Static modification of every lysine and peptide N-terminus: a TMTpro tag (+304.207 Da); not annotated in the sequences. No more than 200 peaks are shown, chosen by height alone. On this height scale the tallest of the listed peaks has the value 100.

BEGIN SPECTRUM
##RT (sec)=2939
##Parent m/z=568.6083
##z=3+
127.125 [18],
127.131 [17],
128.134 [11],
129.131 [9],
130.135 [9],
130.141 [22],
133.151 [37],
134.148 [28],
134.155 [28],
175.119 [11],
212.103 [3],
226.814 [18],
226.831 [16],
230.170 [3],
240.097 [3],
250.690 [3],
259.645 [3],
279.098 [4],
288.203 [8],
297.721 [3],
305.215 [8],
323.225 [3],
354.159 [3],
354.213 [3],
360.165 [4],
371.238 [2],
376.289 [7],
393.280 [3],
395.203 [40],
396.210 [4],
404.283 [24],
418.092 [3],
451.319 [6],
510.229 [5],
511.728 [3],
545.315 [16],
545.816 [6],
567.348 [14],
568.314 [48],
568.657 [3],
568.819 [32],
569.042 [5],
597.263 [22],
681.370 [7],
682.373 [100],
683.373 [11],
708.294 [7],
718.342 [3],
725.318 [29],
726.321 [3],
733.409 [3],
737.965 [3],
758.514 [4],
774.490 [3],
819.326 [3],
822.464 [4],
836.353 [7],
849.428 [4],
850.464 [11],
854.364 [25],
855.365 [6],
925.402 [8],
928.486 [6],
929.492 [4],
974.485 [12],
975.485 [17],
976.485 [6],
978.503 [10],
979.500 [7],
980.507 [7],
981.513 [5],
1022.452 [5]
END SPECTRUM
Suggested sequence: VYDPAEQSDGYR - good
Mods: only the fixed ones
Chemical formula: C68[13C]7H111N17[15N]2O26
Calculated monoisotopic mass: 1702.8123 Da
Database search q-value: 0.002
Fragment matches: 175.119 y1 +R, 395.203 y3 +GY, 510.229 y4 +D, 597.263 y5 +S, 725.318 y6 +Q, 854.364 y7 +E, 925.402 y8 +A, 1022.452 y9 +P, 511.728 y9^2, 404.283 b1 +V, 682.373 b3 +YD, 850.464 b5 +PA, 708.294 y6-NH3, 354.159 y6-H2O^2, 836.353 y7-H2O, 376.289 a1, 822.464 a5, 279.098 internal YD, 305.215 whole tag, 127.125 reporter, 127.131 reporter, 128.134 reporter, 129.131 reporter, 130.135 reporter, 130.141 reporter, 133.151 reporter, 134.148 reporter, 134.155 reporter, 396.210 y3+i, 683.373 b3+i, 726.321 y6+i, 855.365 y7+i

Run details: Proteins were proteolysed with trypsin. Acquisition was done on Orbitrap Fusion Lumos.